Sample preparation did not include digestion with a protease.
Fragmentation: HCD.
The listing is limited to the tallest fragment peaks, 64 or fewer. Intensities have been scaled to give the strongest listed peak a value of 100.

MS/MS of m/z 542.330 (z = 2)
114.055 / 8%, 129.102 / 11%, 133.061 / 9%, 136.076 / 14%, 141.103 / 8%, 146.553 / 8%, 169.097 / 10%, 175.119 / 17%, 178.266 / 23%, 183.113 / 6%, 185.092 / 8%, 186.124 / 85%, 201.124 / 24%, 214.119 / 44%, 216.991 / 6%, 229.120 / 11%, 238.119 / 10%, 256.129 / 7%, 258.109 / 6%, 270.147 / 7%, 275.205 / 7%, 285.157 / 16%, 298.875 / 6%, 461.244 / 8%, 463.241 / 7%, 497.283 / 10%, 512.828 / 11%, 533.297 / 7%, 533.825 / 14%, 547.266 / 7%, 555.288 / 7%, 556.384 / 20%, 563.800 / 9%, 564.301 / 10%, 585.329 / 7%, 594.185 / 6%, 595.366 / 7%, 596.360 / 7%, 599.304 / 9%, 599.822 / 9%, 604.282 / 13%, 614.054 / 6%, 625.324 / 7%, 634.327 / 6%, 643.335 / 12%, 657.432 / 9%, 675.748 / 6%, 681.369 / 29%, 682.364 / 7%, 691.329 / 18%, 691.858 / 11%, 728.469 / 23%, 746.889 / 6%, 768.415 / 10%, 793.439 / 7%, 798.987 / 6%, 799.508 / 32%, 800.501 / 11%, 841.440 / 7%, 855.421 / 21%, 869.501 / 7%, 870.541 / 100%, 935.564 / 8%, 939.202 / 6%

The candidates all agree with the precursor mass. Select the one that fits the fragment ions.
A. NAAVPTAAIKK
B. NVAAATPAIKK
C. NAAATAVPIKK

B

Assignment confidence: firm, 99%
Fragment assignments: y1-H2O 129.102 | int. PA-CO 141.103 | int. PA 169.097 | a2 186.124 | b2 214.119 | int. ATP 270.147 | y2 275.205 | b3 285.157 | precursor-NH3 2+ 533.825 | y5 556.384 | y6 657.432 | y7 728.469 | y8 799.508 | y9 870.541